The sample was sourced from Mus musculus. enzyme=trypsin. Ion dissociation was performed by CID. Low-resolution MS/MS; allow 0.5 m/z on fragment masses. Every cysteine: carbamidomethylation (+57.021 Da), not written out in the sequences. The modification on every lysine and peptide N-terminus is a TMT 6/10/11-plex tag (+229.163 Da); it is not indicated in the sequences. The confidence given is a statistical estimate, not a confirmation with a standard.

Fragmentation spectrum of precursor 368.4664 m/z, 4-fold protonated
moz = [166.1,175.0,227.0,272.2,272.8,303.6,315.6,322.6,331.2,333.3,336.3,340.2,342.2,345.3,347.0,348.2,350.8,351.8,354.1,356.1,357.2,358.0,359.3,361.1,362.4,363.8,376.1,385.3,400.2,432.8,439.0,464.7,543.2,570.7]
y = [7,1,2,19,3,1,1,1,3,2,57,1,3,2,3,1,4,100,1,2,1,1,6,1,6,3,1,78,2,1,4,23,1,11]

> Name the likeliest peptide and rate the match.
{"KDPEPDRR": 0.99}

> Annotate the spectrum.
166.1 (y2++); 272.2 (y4++); 331.2 (y2); 336.3 (y5++); 351.8 (b2++); 385.3 (y6++); 464.7 (b4++); 570.7 (b6++)

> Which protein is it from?
Zinc finger protein 316 (Znf316, Q6PGE4), residues 586 to 593; the same sequence is also encoded elsewhere (other genes: 1).

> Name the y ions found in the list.
y2, y4, y5 and y6.

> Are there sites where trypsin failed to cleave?
Yes: after K1 and R7 (2 in all).